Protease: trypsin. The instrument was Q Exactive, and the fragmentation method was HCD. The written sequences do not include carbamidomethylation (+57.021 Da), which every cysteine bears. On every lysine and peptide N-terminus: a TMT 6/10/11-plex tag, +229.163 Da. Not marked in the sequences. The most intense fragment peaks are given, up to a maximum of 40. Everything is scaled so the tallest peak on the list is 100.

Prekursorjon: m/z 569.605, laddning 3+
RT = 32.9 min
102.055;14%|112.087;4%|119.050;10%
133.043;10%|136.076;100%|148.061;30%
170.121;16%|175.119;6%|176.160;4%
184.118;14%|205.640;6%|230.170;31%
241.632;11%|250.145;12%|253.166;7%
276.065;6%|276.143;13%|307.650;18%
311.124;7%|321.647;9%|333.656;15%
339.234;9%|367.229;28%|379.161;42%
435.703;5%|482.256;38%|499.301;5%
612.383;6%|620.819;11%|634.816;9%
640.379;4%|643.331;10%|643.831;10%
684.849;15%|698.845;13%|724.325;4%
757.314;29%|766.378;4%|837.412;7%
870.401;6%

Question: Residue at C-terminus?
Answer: Glutamate [E].

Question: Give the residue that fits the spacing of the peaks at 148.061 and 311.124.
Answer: A residue mass of 163.063, that of tyrosine (Y), matches the observed gap of 163.063.

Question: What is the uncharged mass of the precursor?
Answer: 1705.793 Da = 3 × (m/z − 1.00728).

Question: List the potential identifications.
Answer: {"HDCDLLREQYE": "almost certain"}

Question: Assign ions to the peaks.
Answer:
148.061 y1
311.124 y2
724.325 y5
837.412 y6
367.229 b1
184.118 b1++
482.256 b2
241.632 b2++
321.647 b3++
757.314 b4
379.161 b4++
870.401 b5
435.703 b5++
634.816 b8++
698.845 b9++
339.234 a1
276.065 DC internal
102.055 Imm-E
112.087 Imm-R-NH3
133.043 Imm-C(cam)
136.076 Imm-Y
230.170 whole tag

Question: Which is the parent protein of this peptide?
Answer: Myosin-2 (Myh2, G3UW82), residues 1345 to 1355; number of other genes with the same peptide: 7.

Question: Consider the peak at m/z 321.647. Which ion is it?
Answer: Identity of m/z 321.647: b3++ - the first 3 residues (HDC), charge 2+.

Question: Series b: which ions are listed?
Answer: b1, b2, b3, b4, b5, b8 and b9.